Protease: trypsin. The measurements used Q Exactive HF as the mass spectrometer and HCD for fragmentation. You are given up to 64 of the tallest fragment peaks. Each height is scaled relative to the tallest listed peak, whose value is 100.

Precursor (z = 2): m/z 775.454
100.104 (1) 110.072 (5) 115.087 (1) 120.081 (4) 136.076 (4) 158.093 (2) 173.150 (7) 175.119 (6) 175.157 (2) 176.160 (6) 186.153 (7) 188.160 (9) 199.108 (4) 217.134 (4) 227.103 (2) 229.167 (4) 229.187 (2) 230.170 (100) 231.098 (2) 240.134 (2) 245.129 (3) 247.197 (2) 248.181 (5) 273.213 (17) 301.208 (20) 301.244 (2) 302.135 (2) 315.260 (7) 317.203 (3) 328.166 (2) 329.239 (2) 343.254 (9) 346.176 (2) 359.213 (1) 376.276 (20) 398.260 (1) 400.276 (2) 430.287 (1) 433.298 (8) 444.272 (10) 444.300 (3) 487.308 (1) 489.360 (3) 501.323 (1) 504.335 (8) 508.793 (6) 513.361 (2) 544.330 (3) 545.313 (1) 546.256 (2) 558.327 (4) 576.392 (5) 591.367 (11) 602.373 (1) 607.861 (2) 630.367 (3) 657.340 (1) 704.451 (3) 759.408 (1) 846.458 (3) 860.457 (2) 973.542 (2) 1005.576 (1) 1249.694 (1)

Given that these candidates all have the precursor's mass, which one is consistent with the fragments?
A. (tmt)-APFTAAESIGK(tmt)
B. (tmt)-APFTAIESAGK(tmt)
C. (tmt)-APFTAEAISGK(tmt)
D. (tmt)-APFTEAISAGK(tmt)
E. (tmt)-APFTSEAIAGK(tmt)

D, (tmt)-APFTEAISAGK(tmt). Matched b and y ions by option: 6 for A, 8 for B, 8 for C, 10 for D and 7 for E.

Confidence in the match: secure, 99%
Identified fragments:
intact tag	230.170
b1	301.208
y1	376.276
a1	273.213
y4	591.367
y3	504.335
y2	433.298
immonium F	120.081
b6	846.458
y5	704.451
int(PFT)	346.176
int(PFT-18)	328.166
int(TEA)	302.135
int(PFTEA)	546.256
y3-17	487.308
y8	1005.576
y10	1249.694
b2	398.260